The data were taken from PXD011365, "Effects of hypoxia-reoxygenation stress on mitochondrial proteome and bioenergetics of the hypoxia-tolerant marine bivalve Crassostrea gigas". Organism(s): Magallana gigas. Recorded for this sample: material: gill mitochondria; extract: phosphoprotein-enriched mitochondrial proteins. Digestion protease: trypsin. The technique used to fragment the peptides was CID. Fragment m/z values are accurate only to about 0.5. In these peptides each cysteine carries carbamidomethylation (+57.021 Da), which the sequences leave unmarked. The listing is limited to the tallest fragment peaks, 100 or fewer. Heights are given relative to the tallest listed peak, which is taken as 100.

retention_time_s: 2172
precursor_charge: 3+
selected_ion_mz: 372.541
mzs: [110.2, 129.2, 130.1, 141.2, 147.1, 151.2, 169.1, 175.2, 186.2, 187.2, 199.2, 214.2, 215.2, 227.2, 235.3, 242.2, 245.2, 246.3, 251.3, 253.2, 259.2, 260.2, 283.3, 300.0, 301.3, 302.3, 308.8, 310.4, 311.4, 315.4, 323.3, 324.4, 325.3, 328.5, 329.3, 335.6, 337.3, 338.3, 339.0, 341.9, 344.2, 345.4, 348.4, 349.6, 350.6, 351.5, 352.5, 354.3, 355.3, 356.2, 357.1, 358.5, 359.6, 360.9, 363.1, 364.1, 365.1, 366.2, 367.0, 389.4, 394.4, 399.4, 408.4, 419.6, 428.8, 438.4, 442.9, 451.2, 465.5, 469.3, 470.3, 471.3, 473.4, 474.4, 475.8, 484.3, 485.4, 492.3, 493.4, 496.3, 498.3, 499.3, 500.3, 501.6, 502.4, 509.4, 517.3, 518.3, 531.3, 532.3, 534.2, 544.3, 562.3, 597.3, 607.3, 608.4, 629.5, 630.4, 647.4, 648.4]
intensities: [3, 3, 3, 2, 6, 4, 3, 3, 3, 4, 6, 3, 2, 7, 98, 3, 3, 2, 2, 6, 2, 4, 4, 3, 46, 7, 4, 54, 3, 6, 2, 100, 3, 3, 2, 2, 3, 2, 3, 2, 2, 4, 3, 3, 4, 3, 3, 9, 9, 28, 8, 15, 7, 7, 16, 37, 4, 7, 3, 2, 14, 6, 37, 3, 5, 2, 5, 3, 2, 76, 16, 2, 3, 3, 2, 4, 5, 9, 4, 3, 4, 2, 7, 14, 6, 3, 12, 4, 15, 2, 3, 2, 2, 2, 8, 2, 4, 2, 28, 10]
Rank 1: IKEEFPAPGK [near certain, 99%]
Modified residues: none | Chemical formula: C52H82N12O15 | Share of listed intensity explained: 48% | Bond coverage: 6 of 9 | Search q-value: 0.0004 | Neutral mass: 1114.601 Da | Order not shown by the fragments: P6-A7, P8-G9
What each peak is: [(147.1, "y1"), (301.3, "y3"), (469.3, "y5"), (235.3, "y5²⁺"), (501.6, "y9²⁺"), (242.2, "b2"), (500.3, "b4"), (647.4, "b5"), (324.4, "b5²⁺"), (408.4, "b7²⁺"), (354.3, "y4-H2O or b3-NH3"), (470.3, "y5 M+1"), (648.4, "b5 M+1")]